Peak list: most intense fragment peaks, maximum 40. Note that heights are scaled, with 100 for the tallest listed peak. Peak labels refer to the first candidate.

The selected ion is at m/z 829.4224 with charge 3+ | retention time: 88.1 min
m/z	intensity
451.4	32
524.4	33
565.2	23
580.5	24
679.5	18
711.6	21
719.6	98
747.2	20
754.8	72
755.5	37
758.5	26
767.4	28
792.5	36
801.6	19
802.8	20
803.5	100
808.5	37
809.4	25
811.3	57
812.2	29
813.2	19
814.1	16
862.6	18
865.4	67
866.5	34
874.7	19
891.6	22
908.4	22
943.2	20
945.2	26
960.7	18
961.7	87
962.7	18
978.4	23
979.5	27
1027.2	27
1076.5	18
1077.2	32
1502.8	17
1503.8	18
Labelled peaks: y4 565.2; y6 +NE 808.5; y7 +G 865.4; y8 +L 978.4; b5 862.6; b7++ +NA 524.4; b10++ +INY 719.6; b11++ +A 754.8; b12++ +L 811.3; b15++ +GNE 961.7; b16++ +M 1027.2; b17++ +V 1076.5; y12-H2O++ 711.6; y6 isotope 809.4; y7 isotope 866.5
ID: [+304.2071]-M[+15.9949]VPTINAINYALGNEMVC[+57.0215]R
Certainty: highly likely, 90%
Modifications: a TMTpro tag on the N-terminus, oxidation on M1 and carbamidomethylation on C18
Chemical formula: C100[13C]7H177N27[15N]2O32S3
Precursor error: +0.1 ppm
Bonds covered: 9 of 18
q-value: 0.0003
Species: Homo sapiens
Measured neutral mass: 2485.245 Da

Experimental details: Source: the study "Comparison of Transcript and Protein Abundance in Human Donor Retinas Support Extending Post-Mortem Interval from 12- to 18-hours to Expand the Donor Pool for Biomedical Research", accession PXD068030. The sample material stems from Homo sapiens. Sample conditions: material: retina (macular punch inferior to fovea); mixed in multiplex: post-mortem interval 12 h and 18 h, 7 donors; fraction: high pH fraction 32% acetonitrile. Cleaved with trypsin. Fragmentation by CID; spectra measured on Orbitrap Eclipse. Fragments were measured at unit resolution, so match them within 0.5 m/z.